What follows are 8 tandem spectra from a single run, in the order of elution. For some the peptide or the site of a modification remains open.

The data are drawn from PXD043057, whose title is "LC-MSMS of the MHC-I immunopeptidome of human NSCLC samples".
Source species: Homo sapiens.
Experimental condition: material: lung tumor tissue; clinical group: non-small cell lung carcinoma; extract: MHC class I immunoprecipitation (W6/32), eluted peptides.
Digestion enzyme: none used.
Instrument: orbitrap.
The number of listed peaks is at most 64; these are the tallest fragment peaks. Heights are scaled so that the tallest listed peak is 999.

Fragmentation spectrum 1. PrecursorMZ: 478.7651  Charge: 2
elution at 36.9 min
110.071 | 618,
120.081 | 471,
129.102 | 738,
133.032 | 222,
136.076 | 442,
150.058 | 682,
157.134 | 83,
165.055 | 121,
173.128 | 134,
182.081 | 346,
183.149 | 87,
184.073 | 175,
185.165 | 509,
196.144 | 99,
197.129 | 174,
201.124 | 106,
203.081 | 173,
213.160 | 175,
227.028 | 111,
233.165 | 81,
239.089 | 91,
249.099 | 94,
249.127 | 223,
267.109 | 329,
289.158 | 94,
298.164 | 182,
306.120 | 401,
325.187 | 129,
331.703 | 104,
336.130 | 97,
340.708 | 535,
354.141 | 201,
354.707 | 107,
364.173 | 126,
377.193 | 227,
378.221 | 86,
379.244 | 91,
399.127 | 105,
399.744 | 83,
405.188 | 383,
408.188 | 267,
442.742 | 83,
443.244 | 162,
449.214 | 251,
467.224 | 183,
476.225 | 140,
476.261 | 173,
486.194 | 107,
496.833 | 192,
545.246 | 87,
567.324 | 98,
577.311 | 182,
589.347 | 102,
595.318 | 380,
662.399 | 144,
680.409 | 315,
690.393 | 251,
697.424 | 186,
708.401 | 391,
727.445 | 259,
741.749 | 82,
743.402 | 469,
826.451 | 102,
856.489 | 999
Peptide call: KIHESIVM
Match probability: 0.65
Precursor neutral mass: 955.516 Da
Assignments:
ion	m/z
y1	150.06
y2	249.13
b3	379.24
b5	595.32
b5^2	298.16
b6	708.40
b6^2	354.71
b5-H2O	577.31
b5-H2O^2	289.16
b6-H2O	690.39
a5	567.32
a6	680.41
internal-HES-H2O	336.13
internal-HES	354.14
internal-IHES	467.22
immonium H	110.07

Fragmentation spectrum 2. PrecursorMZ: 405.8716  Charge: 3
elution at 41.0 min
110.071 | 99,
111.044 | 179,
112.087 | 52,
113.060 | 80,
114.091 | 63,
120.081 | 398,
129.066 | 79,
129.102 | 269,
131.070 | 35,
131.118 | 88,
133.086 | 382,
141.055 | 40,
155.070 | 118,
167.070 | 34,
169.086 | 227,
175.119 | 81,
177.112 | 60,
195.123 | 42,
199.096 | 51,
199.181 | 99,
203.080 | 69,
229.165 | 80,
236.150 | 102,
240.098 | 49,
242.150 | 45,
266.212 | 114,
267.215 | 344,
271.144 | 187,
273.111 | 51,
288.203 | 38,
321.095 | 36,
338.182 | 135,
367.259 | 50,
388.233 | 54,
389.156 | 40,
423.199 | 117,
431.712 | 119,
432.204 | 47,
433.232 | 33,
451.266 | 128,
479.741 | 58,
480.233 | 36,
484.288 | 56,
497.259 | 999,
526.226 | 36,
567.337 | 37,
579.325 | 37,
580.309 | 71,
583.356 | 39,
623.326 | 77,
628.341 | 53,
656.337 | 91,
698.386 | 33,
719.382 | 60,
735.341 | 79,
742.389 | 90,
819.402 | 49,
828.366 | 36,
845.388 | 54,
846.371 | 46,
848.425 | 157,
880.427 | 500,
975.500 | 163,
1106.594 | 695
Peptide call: not identified
Precursor neutral mass: 1214.593 Da

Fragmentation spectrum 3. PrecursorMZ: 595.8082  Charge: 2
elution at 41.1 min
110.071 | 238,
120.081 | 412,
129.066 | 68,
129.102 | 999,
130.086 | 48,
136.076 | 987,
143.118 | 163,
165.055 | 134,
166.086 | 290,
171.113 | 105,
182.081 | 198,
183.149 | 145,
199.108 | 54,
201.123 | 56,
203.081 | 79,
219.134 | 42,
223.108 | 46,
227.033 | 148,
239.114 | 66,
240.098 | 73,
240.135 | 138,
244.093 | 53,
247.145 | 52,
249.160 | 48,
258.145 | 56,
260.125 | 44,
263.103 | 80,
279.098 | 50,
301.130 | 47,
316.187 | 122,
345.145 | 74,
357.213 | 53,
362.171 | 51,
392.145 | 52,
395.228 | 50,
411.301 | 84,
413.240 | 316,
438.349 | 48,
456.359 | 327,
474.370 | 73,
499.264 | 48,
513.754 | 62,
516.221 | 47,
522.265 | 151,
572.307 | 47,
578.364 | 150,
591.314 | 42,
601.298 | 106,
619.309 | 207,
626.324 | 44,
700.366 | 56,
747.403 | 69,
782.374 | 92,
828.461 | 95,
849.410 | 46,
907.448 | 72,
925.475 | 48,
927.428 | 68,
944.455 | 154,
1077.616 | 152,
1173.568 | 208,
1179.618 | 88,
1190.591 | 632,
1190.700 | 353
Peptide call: KVFDEKVYY
Match probability: 0.85
Chemical formula: C58H83N11O16
Calculated monoisotopic mass: 1189.6019 Da
Error: -0.1 ppm
Species: Homo sapiens
Precursor neutral mass: 1189.602 Da
Assignments:
ion	m/z
y1	182.08
y2	345.15
y4	572.31
b5	619.31
b6	747.40
b5-H2O	601.30
b7-H2O	828.46
a5	591.31
internal-EKV	357.21
internal-VFD	362.17
internal-FDE	392.15
immonium F	120.08
immonium Y	136.08

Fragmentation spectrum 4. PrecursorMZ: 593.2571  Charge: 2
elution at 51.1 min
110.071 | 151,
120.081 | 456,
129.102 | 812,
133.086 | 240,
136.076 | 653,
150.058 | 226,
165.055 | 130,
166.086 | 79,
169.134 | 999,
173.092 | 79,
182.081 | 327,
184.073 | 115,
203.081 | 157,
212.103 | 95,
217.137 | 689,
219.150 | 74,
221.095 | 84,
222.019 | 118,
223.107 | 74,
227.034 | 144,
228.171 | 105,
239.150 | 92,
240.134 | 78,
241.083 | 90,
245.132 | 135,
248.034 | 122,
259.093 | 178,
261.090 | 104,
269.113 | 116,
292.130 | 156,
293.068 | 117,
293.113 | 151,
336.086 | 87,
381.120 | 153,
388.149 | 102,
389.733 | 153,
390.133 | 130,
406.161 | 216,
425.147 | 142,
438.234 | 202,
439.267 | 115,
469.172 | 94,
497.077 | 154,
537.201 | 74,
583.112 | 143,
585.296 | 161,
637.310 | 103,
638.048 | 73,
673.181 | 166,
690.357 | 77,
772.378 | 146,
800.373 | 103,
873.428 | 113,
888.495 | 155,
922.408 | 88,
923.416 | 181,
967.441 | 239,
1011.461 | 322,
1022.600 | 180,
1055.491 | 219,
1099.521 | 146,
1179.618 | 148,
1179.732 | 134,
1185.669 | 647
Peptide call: no reliable match
Precursor neutral mass: 1184.500 Da

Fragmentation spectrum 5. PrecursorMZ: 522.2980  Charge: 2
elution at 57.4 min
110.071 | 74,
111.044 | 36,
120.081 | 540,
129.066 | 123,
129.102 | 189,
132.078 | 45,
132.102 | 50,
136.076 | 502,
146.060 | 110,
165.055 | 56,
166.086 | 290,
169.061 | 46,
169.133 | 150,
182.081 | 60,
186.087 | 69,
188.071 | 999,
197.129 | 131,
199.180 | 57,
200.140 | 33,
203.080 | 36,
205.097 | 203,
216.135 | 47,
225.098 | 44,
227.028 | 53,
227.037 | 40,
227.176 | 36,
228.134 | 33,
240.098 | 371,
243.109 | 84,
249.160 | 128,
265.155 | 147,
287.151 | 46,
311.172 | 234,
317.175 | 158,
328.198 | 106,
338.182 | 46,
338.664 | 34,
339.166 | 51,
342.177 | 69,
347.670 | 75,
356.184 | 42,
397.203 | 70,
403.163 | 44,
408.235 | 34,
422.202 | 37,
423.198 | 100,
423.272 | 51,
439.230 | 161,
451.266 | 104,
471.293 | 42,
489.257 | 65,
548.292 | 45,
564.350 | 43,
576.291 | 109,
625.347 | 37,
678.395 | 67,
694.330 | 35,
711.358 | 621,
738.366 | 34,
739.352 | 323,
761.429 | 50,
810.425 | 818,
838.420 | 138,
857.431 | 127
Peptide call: ILSHINTVF
Match probability: 0.90
Chemical formula: C49H78N12O13
Calculated monoisotopic mass: 1042.5811 Da
Error: +0.3 ppm
Species: Homo sapiens
Precursor neutral mass: 1042.581 Da
Assignments:
ion	m/z
y1	166.09
y2	265.16
b2	227.18
b4	451.27
b5	564.35
b6	678.40
b7-H2O	761.43
a2	199.18
a4	423.27
immonium H	110.07
immonium F	120.08

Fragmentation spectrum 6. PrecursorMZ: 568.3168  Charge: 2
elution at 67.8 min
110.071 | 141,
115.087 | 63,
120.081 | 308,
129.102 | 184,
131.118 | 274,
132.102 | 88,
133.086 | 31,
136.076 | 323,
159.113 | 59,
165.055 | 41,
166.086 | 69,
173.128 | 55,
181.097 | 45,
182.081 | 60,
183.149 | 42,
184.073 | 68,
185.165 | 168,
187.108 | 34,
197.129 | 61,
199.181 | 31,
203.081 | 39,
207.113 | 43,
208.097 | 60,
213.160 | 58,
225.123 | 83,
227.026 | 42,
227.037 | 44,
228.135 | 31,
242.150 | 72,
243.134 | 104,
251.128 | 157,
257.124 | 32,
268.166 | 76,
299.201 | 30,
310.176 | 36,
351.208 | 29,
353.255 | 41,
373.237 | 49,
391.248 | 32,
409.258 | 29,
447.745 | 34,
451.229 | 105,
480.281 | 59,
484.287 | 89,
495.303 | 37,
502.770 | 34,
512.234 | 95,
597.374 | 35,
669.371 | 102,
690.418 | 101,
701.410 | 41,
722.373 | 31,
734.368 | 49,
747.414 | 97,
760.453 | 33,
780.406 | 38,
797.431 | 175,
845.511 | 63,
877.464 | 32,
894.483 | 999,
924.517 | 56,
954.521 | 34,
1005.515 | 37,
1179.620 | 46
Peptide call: LQPQLRSFF
Match probability: 0.90
Chemical formula: C54H82N14O13
Calculated monoisotopic mass: 1134.6186 Da
Error: +0.4 ppm
Species: Homo sapiens
Precursor neutral mass: 1134.619 Da
Assignments:
ion	m/z
y1	166.09
y5	669.37
y6	797.43
y7	894.48
y7^2	447.75
b2	242.15
y6-NH3	780.41
y7-NH3	877.46
y8-NH3	1005.52
y8-H2O^2	502.77
b2-NH3	225.12
internal-PQLR	495.30
immonium F	120.08

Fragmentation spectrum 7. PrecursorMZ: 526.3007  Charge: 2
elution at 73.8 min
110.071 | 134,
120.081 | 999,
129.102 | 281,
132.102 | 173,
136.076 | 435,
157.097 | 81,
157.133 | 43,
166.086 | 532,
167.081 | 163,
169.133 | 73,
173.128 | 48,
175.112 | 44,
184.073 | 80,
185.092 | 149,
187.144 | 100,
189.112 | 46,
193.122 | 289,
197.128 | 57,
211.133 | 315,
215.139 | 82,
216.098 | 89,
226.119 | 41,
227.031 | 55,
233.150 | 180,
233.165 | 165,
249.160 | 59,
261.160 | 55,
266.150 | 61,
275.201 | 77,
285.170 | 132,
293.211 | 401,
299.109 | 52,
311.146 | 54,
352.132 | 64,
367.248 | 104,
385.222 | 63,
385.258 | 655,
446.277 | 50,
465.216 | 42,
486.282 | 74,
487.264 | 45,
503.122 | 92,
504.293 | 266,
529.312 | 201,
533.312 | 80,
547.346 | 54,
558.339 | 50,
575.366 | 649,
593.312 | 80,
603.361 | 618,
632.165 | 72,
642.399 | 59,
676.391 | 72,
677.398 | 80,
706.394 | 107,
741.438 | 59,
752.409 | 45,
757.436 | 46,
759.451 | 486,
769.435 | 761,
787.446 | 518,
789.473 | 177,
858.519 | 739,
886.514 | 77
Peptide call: RLFSVPSVF
Match probability: 0.85
Chemical formula: C51H78N12O12
Calculated monoisotopic mass: 1050.5862 Da
Error: +0.6 ppm
Species: Homo sapiens
Precursor neutral mass: 1050.587 Da
Assignments:
ion	m/z
y1	166.09
b4	504.29
b5	603.36
b7	787.45
b8	886.51
b4-H2O	486.28
b4-NH3	487.26
b7-H2O	769.44
b7-H2O^2	385.22
a5	575.37
a7	759.45
a8	858.52
immonium F	120.08

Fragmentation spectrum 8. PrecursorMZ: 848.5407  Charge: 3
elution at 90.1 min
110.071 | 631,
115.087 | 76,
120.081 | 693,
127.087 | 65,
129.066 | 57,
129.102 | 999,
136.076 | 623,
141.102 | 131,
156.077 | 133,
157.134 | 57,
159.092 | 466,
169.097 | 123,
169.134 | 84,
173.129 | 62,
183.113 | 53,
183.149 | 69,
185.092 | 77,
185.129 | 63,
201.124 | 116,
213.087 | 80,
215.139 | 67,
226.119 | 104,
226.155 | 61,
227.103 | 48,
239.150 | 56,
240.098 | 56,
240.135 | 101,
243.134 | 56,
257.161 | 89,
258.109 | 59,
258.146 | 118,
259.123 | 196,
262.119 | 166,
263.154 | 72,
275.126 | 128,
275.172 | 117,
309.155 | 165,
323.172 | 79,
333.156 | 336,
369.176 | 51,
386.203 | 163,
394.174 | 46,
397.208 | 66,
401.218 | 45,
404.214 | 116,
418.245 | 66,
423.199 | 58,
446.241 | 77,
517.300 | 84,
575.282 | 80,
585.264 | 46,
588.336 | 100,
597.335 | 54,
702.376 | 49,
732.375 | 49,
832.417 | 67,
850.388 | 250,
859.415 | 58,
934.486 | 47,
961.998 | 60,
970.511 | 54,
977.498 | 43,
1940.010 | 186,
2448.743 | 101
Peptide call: no reliable match
Precursor neutral mass: 2542.600 Da